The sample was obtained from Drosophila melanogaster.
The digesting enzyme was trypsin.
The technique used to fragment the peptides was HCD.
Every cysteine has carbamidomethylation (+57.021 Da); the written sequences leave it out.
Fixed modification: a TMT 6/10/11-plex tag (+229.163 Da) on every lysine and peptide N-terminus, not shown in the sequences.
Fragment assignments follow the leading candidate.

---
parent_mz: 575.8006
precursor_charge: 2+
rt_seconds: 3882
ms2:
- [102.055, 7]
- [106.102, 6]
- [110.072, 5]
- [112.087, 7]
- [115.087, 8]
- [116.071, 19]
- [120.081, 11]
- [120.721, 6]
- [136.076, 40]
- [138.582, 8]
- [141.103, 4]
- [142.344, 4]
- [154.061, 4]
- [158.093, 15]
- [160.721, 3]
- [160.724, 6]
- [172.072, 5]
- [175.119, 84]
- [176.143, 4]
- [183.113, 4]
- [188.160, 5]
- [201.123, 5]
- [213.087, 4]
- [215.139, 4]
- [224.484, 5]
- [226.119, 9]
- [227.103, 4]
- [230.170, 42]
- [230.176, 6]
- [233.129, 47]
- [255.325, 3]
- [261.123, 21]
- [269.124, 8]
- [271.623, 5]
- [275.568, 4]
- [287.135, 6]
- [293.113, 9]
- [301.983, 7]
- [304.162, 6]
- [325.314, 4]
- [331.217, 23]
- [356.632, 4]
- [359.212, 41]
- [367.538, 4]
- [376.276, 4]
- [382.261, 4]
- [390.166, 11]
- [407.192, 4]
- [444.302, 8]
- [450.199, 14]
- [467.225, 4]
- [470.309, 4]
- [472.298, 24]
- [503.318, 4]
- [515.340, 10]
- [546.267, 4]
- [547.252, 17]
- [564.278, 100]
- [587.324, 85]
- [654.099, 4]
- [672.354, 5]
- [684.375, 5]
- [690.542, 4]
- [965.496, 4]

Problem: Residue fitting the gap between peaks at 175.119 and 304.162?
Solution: Here the gap is 129.043, a match for glutamate (E) with its residue mass of 129.043.

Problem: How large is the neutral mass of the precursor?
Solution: Using (m/z − 1.00728) × 2, the mass is 1149.587 Da.

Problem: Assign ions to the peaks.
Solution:
y1 +R 175.12
y2 +E 304.16
y3 +Y 467.23
y4 +P 564.28
b1 +E 359.21
b2 +L 472.30
b3 +D 587.32
b4 +P 684.38
y1-NH3 158.09
y2-NH3 287.14
y3-NH3 450.20
y4-H2O 546.27
y4-NH3 547.25
a1 331.22
a2 444.30
int. DP 213.09
int. PY-CO 233.13
int. PY 261.12
int. YE 293.11
int. PYE 390.17
imm(E) 102.06
imm(R-NH3) 112.09
imm(Y) 136.08
whole tag 230.17

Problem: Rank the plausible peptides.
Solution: ELDPYER
Confidence in the match: very high, 99%

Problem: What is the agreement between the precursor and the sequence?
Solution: The mass error is -0.2 ppm, as the calculated m/z is 575.8007.

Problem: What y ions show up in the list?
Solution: y1, y2, y3 and y4.